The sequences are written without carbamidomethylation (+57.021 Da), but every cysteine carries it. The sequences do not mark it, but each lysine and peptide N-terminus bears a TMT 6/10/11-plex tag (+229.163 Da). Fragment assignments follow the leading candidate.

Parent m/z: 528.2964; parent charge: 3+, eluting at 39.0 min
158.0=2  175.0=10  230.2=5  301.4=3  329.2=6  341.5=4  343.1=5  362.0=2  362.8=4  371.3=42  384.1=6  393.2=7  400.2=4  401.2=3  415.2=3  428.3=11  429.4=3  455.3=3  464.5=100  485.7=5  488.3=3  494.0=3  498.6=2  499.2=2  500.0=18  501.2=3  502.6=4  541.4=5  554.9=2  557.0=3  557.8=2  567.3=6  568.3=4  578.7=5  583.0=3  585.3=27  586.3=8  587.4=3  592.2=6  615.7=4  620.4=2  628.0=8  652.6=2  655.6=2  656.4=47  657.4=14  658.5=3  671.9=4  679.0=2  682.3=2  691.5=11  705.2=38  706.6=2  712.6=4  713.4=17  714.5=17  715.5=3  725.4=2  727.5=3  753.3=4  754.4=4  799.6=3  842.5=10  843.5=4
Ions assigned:
| m/z | ion |
|---|---|
| 464.5 | y8(2+) |
| 656.4 | b4 |
| 371.3 | y6(2+) |
| 705.2 | b11(2+) |
| 585.3 | y5 |
| 500.0 | b7(2+) |
| 657.4 | b4 isotope |
| 428.3 | b2 |
| 842.5 | b6 |
| 175.0 | y1 |
| 586.3 | y5 isotope |
| 628.0 | y11(2+) |
| 329.2 | b1 |
| 567.3 | y5-18 |
| 541.4 | b3 |
| 843.5 | b6 isotope |
| 488.3 | y4 |
| 429.4 | b2 isotope |
| 727.5 | b5 |
Top candidate: VVIDADRPSPER
Confidence in the match: firm, 99%
Chemical formula: C65[13C]4H116N19[15N]O22
Theoretical neutral mass: 1581.8678 Da
Precursor mass error: -0.2 ppm
Cleavages seen: 9 of 11
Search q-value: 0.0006

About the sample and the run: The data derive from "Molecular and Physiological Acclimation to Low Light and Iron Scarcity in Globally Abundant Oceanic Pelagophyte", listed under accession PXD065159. Source species: Pelagomonas calceolata. The sample: strain: CCMP1756; material: cells; medium: Aquil synthetic seawater; mixed conditions: iron replete, deplete and resupply at high and low light, day and night, plus pooled reference; fraction: 4. The protein sample was treated with trypsin for digestion. These are CID spectra acquired on LTQ Orbitrap Velos. The fragment scans are low resolution (about ±0.5 m/z).